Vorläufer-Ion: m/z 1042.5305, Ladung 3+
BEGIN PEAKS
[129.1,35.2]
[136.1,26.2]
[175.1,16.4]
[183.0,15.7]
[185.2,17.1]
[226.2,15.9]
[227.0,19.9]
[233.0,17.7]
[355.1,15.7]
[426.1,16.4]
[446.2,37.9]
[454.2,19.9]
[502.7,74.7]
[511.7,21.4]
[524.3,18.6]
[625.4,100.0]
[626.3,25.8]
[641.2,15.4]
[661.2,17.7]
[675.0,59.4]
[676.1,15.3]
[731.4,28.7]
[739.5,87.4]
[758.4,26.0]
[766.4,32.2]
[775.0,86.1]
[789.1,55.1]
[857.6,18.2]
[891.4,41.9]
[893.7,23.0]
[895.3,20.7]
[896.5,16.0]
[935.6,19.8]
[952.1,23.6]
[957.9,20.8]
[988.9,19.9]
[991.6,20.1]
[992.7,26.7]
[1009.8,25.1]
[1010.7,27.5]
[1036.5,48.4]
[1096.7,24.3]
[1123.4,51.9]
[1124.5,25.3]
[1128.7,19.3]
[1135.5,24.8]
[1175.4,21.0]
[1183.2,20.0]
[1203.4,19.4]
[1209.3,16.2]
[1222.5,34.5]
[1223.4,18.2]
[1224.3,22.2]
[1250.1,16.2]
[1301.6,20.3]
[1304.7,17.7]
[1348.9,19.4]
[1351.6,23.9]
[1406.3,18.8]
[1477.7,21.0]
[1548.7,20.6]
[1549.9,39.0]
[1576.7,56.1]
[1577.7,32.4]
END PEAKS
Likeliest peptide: LHK[+43.0058]AHYVLMNVEAPQEVIDELETTFR
Confidence in the match: long shot, 35%
Alternative assignments: other, likely, 65%
Observed mass: 3124.570 Da
Annotation: y1 = 175.1 | y4 = 524.3 | y6 = 766.4 | y7 = 895.3 | y8 = 1010.7 | y9 = 1123.4 | y10 = 1222.5 | y11 = 1351.6 | y13 = 1576.7 | y13(2+) = 789.1 | b13 = 1549.9 | b22(2+) = 1301.6 | b24(3+) = 935.6 | b2-H2O = 233.0 | precursor-H2O(3+) = 1036.5 | immonium Y = 136.1 | y9 13C = 1124.5 | y10 13C = 1223.4 | y13 13C = 1577.7

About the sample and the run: Enzyme: trypsin. Mass spectrometer: Orbitrap Fusion. Fragmentation method: HCD. Expect fragment mass errors of up to 0.5 m/z.